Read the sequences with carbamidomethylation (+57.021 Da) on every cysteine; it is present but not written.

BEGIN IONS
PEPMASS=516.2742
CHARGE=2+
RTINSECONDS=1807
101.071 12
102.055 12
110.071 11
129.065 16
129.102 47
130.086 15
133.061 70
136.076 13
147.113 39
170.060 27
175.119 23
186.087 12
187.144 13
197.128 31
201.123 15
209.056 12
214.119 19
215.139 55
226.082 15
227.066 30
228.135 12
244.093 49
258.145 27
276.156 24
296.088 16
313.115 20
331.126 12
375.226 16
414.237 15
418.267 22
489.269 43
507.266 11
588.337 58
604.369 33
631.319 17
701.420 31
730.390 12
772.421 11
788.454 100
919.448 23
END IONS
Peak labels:
101.071 immonium Q
102.055 immonium E
129.102 y1-H2O+
130.086 y1-NH3+
147.113 y1+
201.123 SL internal
214.119 VN internal
226.082 b2-H2O+
227.066 b2-NH3+
244.093 b2+
258.145 y2-H2O+
276.156 y2+
313.115 b3-H2O+
331.126 b3+
375.226 y3+
414.237 SLVN internal
489.269 y4+
507.266 parent-H2O++
588.337 y5+
701.420 y6+
788.454 y7+
Possible peptides:
1. DQSLVNVEK (confidence 0.99)
Modifications: none; Formula: C43H74N12O17; Intensity explained: 59%; Cleavages seen: 7 of 8

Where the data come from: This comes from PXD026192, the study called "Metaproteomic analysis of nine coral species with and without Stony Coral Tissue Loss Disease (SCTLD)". Recorded for this sample: organism: Colpophyllia natans; material: coral nubbin (tissue with skeleton). Proteins were subjected to digestion with trypsin. Spectrometer: Orbitrap Fusion Lumos.